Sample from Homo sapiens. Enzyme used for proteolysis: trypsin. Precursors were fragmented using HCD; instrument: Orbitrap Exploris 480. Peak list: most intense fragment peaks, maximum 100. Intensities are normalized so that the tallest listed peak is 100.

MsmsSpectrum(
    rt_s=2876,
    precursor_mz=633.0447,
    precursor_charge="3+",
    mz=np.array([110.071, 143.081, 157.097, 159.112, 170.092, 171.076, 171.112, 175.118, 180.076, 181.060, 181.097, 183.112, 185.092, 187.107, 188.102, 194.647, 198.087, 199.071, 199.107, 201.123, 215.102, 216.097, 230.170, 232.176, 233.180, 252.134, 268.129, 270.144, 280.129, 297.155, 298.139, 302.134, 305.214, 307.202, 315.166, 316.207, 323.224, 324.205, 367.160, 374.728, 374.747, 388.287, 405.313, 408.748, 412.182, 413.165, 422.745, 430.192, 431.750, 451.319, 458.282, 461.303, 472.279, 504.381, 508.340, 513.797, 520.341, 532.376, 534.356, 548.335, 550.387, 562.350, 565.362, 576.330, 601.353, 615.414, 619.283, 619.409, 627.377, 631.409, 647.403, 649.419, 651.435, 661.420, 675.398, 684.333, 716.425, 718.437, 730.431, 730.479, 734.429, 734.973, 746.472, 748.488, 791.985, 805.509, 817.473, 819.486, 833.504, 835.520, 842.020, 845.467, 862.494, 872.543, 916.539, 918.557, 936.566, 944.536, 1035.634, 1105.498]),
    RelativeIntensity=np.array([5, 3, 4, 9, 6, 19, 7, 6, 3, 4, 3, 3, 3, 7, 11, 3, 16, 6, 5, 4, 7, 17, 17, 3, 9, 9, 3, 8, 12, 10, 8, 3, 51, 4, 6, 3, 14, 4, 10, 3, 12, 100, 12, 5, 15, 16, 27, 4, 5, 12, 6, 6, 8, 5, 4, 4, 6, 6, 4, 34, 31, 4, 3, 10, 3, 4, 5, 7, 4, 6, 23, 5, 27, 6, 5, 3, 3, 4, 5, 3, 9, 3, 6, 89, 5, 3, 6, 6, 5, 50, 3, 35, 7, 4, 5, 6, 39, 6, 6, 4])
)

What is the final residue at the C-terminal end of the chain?
V = valine.

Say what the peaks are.
550.387: y2 +K(tmtpro)V; 651.435: y3 +T; 748.488: y4 +P; 374.747: y4 2+; 835.520: y5 +S; 936.566: y6 +T; 1035.634: y7 +V; 791.985: y9 2+ +DK(tmtpro); 216.097: b2 +QS; 315.166: b3 +V; 430.192: b4 +D; 862.494: b5 +K(tmtpro); 431.750: b5 2+; 532.376: y2-H2O; 730.479: y4-H2O; 918.557: y6-H2O; 198.087: b2-H2O; 199.071: b2-NH3; 297.155: b3-H2O; 298.139: b3-NH3; 412.182: b4-H2O; 413.165: b4-NH3; 845.467: b5-NH3; 422.745: b5-H2O 2+; 944.536: b6-NH3; 472.279: b6-H2O 2+; 188.102: a2; 157.097: internal-SP-CO; 159.112: internal-SV-CO; 171.112: internal-PT-CO; 181.097: internal-PT-H2O; 183.112: internal-VT-H2O; 185.092: internal-SP; 187.107: internal-SV; 199.107: internal-PT; 201.123: internal-VT; 215.102: internal-VD; 302.134: internal-SVD; 520.341: internal-DK(tmtpro)-CO; 534.356: internal-TK(tmtpro); 548.335: internal-DK(tmtpro); 631.409: internal-PTK(tmtpro); 647.403: internal-VDK(tmtpro); 718.437: internal-SPTK(tmtpro); 746.472: internal-VDK(tmtpro)V; 305.214: whole tag

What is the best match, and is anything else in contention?
QSVDK(tmtpro)VTSPTK(tmtpro)V, probability 99%